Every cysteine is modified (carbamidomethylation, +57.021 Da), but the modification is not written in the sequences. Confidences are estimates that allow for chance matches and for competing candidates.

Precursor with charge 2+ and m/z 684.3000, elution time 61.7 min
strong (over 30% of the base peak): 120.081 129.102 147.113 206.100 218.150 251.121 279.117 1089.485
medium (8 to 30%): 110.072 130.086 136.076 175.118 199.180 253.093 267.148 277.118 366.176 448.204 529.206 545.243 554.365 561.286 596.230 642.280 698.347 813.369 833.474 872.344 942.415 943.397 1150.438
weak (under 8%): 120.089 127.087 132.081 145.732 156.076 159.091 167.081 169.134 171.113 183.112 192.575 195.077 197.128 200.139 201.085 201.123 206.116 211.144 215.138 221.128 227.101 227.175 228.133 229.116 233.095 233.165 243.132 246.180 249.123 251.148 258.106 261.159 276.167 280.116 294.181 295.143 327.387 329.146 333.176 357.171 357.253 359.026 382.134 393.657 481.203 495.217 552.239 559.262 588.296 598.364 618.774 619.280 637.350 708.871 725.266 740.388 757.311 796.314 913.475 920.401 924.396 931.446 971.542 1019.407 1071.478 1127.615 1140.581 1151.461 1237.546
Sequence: MFFEDHIDDAK
Chance of being right: 99%
PTMs: none; Formula: C61H86N14O20S; Precursor mass error: -0.7 ppm; Explained intensity: 65%; Cleavages seen: 10 of 10; Protein match: CCR4-NOT transcription complex subunit 7 (CNOT7, Q9UIV1); Organism: Homo sapiens; Precursor neutral mass: 1366.585 Da; Order not fixed by the main ion series: none
Marked peaks:
y(1)+	147.113
y(2)+	218.150
y(3)+	333.176
y(4)+	448.204
y(5)+	561.286
y(6)+	698.347
y(7)+	813.369
y(8)+	942.415
y(9)+	1089.485
y(9)++	545.243
y(10)++	618.774
b(2)+	279.117
b(7)+	920.401
b(9)+	1150.438
y(1)-H2O+	129.102
y(1)-NH3+	130.086
y(2)-H2O+	200.139
y(2)-NH3+	201.123
y(8)-H2O+	924.396
y(9)-H2O+	1071.478
a(2)+	251.121
ID internal	229.116
FE-CO internal	249.123
HI internal	251.148
DH internal	253.093
FF-CO internal	267.148
FE internal	277.118
FF internal	295.143
DHI internal	366.176
EDH internal	382.134
DHID internal	481.203
EDHI internal	495.217
FEDH internal	529.206
imm H	110.072
imm F	120.081

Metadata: Sample source (organism): Homo sapiens. Peptide fragmentation: HCD.